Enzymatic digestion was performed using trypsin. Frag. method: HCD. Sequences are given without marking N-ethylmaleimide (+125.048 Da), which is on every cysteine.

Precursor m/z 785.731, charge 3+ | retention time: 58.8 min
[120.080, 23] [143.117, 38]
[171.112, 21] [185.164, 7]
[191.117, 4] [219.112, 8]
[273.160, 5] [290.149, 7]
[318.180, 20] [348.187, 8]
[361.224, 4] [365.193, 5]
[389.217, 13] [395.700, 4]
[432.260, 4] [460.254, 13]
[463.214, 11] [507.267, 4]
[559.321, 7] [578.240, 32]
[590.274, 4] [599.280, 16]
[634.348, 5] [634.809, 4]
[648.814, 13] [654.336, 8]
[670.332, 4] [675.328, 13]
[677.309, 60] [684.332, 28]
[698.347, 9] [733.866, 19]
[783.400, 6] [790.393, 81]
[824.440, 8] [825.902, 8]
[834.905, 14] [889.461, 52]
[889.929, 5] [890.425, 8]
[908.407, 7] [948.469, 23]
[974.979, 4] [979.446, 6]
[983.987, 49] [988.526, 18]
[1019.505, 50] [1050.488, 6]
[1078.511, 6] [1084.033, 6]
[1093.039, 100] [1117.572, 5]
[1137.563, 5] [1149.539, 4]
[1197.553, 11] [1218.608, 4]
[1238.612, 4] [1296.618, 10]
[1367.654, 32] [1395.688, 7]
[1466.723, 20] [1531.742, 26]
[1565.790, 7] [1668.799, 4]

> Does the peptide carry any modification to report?
Modifications to report: none.

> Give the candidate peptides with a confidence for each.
{"AVFAAVQHPSETEVVIVDDNSK": "99%"}

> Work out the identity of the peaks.
imm. F: 120.080
a2: 143.117
b2: 171.112
FA-28 internal: 191.117
FA internal: 219.112
FAA internal: 290.149
b3: 318.180
y3: 348.187
a4: 361.224
VQH internal: 365.193
b4: 389.217
y7(2+): 395.700
a5: 432.260
b5: 460.254
y4: 463.214
b6: 559.321
y5: 578.240
b13-18(2+): 675.328
y6: 677.309
b13(2+): 684.332
b14(2+): 733.866
b15(2+): 783.400
y7: 790.393
b8: 824.440
y15-18(2+): 825.902
y15(2+): 834.905
y8: 889.461
y16-18(2+): 889.929
y16-17(2+): 890.425
y17(2+): 948.469
y18-18(2+): 974.979
y18(2+): 983.987
y9: 988.526
y19(2+): 1019.505
y20-18(2+): 1084.033
y20(2+): 1093.039
y10: 1117.572
b11: 1137.563
y11: 1218.608
b12: 1238.612
b13: 1367.654
b14: 1466.723
y14: 1531.742
b15: 1565.790
y15: 1668.799

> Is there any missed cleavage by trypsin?
No site was missed.